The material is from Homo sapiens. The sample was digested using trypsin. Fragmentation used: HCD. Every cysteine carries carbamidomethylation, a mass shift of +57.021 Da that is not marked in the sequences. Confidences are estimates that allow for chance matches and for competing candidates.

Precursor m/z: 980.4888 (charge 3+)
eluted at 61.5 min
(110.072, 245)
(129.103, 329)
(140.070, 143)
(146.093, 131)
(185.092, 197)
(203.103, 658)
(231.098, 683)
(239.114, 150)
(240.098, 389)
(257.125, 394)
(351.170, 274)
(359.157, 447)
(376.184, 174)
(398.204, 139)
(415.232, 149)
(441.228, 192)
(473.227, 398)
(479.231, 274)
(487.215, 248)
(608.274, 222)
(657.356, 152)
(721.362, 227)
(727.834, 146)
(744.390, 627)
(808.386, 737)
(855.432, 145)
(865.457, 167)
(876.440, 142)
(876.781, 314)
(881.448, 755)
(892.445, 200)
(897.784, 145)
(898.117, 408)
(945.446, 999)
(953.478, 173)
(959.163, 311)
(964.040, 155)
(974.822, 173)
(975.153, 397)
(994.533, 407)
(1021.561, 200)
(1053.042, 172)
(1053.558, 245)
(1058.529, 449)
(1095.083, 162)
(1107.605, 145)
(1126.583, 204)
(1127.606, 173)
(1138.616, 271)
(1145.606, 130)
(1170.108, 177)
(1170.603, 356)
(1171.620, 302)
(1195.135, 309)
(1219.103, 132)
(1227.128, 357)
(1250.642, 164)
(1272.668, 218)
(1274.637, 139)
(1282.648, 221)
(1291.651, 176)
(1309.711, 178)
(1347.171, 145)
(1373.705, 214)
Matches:
1. TEQQNSFDFLKDITTLLHSLEQGM[Oxidation]K [99%]
Precursor mass error: +2.2 ppm
Matched intensity: 68%
Measured neutral mass: 2938.445 Da
Fragment annotation: 351.170 = y3 +GM[Oxidation]K | 479.231 = y4 +Q | 608.274 = y5 +E | 721.362 = y6 +L | 808.386 = y7 +S | 945.446 = y8 +H | 473.227 = y8^2+ | 1058.529 = y9 +L | 1171.620 = y10 +L | 1272.668 = y11 +T | 1373.705 = y12 +T | 865.457 = y15^2+ +KDI | 1053.042 = y18^2+ +DFL | 1126.583 = y19^2+ +F | 1170.108 = y20^2+ +S | 1227.128 = y21^2+ +N | 231.098 = b2 +TE | 359.157 = b3 +Q | 487.215 = b4 +Q | 129.103 = y1-H2O | 415.232 = y4-CH4SO | 657.356 = y6-CH4SO | 744.390 = y7-CH4SO | 881.448 = y8-CH4SO | 441.228 = y8-CH4SO^2+ | 994.533 = y9-CH4SO | 1309.711 = y12-CH4SO | 1282.648 = y22-NH3^2+ | 203.103 = a2 | 974.822 = precursor-NH3^3+ | 257.125 = QQ internal | 376.184 = DFL internal | 110.072 = immonium H | 975.153 = precursor-NH3^3+ isotope | 1170.603 = y20^2+ isotope